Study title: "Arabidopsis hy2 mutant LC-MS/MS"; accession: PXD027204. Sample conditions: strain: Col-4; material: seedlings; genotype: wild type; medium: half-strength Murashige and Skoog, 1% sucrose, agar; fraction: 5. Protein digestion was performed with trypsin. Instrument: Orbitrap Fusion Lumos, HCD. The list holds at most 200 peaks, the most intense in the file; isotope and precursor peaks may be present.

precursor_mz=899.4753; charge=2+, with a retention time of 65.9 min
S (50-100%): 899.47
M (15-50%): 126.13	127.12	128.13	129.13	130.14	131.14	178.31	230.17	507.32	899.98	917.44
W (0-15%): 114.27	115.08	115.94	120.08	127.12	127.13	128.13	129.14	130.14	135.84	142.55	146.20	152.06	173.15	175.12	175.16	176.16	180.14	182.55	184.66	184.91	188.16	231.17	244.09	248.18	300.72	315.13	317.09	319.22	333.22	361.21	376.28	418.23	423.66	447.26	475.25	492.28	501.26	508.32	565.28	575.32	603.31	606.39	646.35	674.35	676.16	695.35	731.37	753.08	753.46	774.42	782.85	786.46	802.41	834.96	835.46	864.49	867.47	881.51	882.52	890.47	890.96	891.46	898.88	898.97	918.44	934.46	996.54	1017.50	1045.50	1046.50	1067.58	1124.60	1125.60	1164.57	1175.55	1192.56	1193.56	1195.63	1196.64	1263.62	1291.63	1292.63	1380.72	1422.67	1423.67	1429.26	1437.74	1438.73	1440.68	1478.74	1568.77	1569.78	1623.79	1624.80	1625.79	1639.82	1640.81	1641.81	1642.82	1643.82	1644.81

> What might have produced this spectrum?
[TMT6plex]-MGGQAGADQFVMK[TMT6plex] [very high]

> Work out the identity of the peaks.
- 120.08: immonium F
- 126.13: reporter
- 127.12: reporter
- 127.12: reporter
- 127.13: reporter
- 128.13: reporter
- 128.13: reporter
- 129.13: reporter
- 129.14: reporter
- 130.14: reporter
- 130.14: reporter
- 131.14: reporter
- 230.17: whole tag
- 231.17: whole tag iso1
- 244.09: DQ internal
- 315.13: ADQ internal
- 333.22: a1
- 361.21: b1
- 376.28: y1
- 418.23: b2
- 447.26: a3
- 475.25: b3
- 507.32: y2
- 508.32: y2 iso1
- 575.32: a4
- 603.31: b4
- 606.39: y3
- 646.35: a5
- 674.35: b5
- 731.37: b6
- 753.46: y4
- 774.42: a7
- 802.41: b7
- 864.49: y5-NH3
- 881.51: y5
- 882.52: y5 iso1
- 890.47: prec-H2O++
- 890.96: prec-NH3++
- 891.46: prec-NH3++ iso1
- 899.47: prec++
- 899.98: prec++ iso1
- 917.44: b8
- 918.44: b8 iso1
- 996.54: y6
- 1017.50: a9
- 1045.50: b9
- 1046.50: b9 iso1
- 1067.58: y7
- 1124.60: y8
- 1125.60: y8 iso1
- 1164.57: a10
- 1175.55: b10-NH3
- 1192.56: b10
- 1193.56: b10 iso1
- 1195.63: y9
- 1196.64: y9 iso1
- 1291.63: b11
- 1292.63: b11 iso1
- 1380.72: y11
- 1422.67: b12
- 1423.67: b12 iso1
- 1437.74: y12
- 1438.73: y12 iso1

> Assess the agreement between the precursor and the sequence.
We calculate m/z 899.4732, so the error is +2.3 ppm.

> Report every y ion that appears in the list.
y1, y2, y3, y4, y5, y6, y7, y8, y9, y11 and y12.

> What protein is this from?
(thale cress) hypothetical protein (AT9943_LOCUS7709, A0A7G2EB68), residues 219 to 231; number of other genes with the same peptide: 3.